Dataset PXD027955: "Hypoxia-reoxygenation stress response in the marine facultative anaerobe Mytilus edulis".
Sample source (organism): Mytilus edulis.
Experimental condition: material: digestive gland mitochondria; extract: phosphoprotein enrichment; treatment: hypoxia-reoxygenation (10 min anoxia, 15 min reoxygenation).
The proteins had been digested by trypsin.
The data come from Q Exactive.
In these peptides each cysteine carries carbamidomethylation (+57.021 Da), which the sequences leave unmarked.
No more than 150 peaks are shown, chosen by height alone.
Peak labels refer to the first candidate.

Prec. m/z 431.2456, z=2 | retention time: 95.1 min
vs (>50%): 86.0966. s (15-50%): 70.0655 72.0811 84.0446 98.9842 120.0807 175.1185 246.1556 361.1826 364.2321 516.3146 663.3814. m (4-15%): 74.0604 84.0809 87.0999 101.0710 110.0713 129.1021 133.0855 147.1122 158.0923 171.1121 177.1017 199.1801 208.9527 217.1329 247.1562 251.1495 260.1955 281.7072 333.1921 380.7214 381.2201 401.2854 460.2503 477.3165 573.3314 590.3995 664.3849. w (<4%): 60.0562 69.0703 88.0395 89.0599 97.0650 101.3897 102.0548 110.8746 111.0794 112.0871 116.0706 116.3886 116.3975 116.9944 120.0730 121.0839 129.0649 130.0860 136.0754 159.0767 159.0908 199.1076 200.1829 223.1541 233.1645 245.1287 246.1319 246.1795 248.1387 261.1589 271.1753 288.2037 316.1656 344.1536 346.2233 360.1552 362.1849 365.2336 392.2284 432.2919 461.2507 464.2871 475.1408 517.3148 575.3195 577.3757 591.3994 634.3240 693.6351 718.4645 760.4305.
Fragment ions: y1+ +R 175.1185, y2+ +L 288.2037, y3+ +I 401.2854, y4+ +D 516.3146, y5+ +F 663.3814, y6+ +P 760.4305, y6++ 380.7214, b2+ +TP 199.1076, y1-NH3+ 158.0923, y2-NH3+ 271.1753, a1+ 74.0604, a2+ 171.1121, int(PF-CO) 217.1329, int(PF) 245.1287, int(PFD) 360.1552, P immonium 70.0655, L/I immonium 86.0966, D immonium 88.0395, R-NH3 immonium 112.0871, F immonium 120.0807, L/I immonium 13C 87.0999, F immonium 13C 121.0839, y6++ 13C 381.2201, y4+ 13C 517.3148, y5+ 13C 664.3849
ID: TPFDILR [secure]
PTMs: none | Molecular formula: C40H64N10O11 | Error: +1.2 ppm | Bonds covered: 6 of 6 | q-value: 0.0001 | Species: Mytilus edulis | Observed mass: 860.477 Da | Order not shown by the fragments: none